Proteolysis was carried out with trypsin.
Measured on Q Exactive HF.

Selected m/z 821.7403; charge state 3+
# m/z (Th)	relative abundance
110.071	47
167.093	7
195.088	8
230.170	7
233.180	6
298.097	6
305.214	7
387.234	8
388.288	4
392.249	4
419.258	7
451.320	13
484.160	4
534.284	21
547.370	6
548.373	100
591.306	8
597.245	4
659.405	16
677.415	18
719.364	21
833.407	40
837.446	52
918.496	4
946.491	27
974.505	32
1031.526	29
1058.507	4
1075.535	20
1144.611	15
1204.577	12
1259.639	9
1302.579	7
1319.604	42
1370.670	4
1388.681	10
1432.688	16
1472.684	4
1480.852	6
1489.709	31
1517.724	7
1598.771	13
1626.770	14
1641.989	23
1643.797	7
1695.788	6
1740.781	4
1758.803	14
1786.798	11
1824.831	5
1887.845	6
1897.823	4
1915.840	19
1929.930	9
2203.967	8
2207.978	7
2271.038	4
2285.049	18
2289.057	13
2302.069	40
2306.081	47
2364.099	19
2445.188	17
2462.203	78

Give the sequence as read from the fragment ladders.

Neutral mass 2462.199 Da (precursor m/z 821.7403, 3+).

Starting from water plus a proton (19.018), the y series reads from the C-terminus:
y1 451.320: +432.302 = K(+304.21)
y2 548.373: +97.053 = P
y3 677.415: +129.042 = E
y4 837.446: +160.031 = C(+57.02)
y5 974.505: +137.059 = H
y6 1031.526: +57.021 = G
y7 1144.611: +113.085 = L/I
y8 1259.639: +115.028 = D
y9 1388.681: +129.042 = E
y10 1517.724: +129.043 = E
y 1929.930: +412.206 = a gap, left open
From the end of the y ladder to the whole peptide (MH+): 533.28 = a gap that fits D + N, after taking off the terminal +304.21 (order open)

b ladder from the N-terminus, baseline proton = 1.007:
b1 419.258: +418.251 = N with the terminal +304.21
b2 534.284: +115.026 = possibly D
b3 591.306: +57.022 = G
b4 719.364: +128.058 = Q
b5 833.407: +114.043 = N
b6 946.491: +113.084 = L/I
b7 1075.535: +129.044 = E
b8 1204.577: +129.042 = E
b9 1319.604: +115.027 = D
b10 1432.688: +113.084 = L/I
b11 1489.709: +57.021 = G
b12 1626.770: +137.061 = H
b13 1786.798: +160.028 = C(+57.02)
b14 1915.840: +129.042 = E
Subtracting water and the last b ion from MH+: 529.36 = a gap that fits K(+304.21) + P (order open)

Reading, N- to C-terminus: [TMTpro]-N(115.026 Da)GQNLEEDLGHC[Carbamidomethyl]EPK[TMTpro] (unresolved stretches are given as masses). Each L may be isoleucine.

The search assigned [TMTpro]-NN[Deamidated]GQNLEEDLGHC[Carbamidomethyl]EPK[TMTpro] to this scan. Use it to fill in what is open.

Gap 115.026 -> N[Deamidated] (115.027)
The whole peptide comes to 2462.199 Da, against 2462.199 measured.

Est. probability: 99%
Peak assignments: 110.071 = immonium H, 167.093 = internal GH-28, 195.088 = internal GH, 298.097 = internal HC[Carbamidomethyl], 305.214 = whole tag, 419.258 = b1, 451.320 = y1, 484.160 = internal GHC[Carbamidomethyl]E, 534.284 = b2, 548.373 = y2, 591.306 = b3, 659.405 = y3-18, 677.415 = y3, 719.364 = b4, 833.407 = b5, 837.446 = y4, 918.496 = a6, 946.491 = b6, 974.505 = y5, 1031.526 = y6, 1058.507 = b7-17, 1075.535 = b7, 1144.611 = y7, 1204.577 = b8, 1259.639 = y8, 1302.579 = b9-17, 1319.604 = b9, 1370.670 = y9-18, 1388.681 = y9, 1432.688 = b10, 1472.684 = b11-17, 1489.709 = b11, 1517.724 = y10, 1598.771 = a12, 1626.770 = b12, 1758.803 = a13, 1786.798 = b13, 1887.845 = a14, 1897.823 = b14-18, 1915.840 = b14, 1929.930 = y14